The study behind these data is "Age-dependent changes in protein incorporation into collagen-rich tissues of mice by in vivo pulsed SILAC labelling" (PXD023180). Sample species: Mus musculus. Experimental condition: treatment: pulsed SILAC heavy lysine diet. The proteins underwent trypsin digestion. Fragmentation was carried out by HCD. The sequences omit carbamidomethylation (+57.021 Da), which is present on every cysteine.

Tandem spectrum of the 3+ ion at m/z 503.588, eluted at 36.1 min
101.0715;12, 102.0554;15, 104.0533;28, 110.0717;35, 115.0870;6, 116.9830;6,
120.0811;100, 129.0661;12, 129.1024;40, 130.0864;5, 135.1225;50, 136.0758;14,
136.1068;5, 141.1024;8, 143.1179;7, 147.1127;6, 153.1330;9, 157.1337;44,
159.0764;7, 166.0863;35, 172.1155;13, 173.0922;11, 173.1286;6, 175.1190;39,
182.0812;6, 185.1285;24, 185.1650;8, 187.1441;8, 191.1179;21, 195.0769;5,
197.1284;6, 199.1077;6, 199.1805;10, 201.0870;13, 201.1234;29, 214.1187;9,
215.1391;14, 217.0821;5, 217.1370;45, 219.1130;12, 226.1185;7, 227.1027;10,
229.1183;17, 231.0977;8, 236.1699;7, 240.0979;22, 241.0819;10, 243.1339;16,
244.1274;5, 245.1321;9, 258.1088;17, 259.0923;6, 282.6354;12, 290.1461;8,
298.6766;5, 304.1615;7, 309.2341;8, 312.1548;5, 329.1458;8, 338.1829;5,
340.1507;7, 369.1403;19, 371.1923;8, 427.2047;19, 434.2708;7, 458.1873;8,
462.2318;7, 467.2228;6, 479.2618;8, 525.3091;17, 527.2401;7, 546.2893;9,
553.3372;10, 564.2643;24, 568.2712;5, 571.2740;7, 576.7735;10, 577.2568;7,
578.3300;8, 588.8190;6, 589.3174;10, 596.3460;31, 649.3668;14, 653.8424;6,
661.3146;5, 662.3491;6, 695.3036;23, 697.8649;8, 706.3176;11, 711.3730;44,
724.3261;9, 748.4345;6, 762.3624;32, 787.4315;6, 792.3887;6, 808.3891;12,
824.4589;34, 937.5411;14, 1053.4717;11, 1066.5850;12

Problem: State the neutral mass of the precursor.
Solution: In daltons, 1507.742, from (m/z − 1.00728) × 3.

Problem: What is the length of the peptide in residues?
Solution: Its length is 12 residues.

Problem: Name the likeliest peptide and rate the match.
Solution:
  KDIVNMLMHHDR - confident

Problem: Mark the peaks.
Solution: 175.1190 y1, 290.1461 y2, 427.2047 y3, 564.2643 y4, 282.6354 y4++, 695.3036 y5, 808.3891 y6, 1053.4717 y8, 527.2401 y8++, 576.7735 y9++, 244.1274 b2, 226.1185 b2-H2O, 227.1027 b2-NH3, 104.0533 Imm-M, 110.0717 Imm-H

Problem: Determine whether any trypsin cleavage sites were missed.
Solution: 1, namely after K1.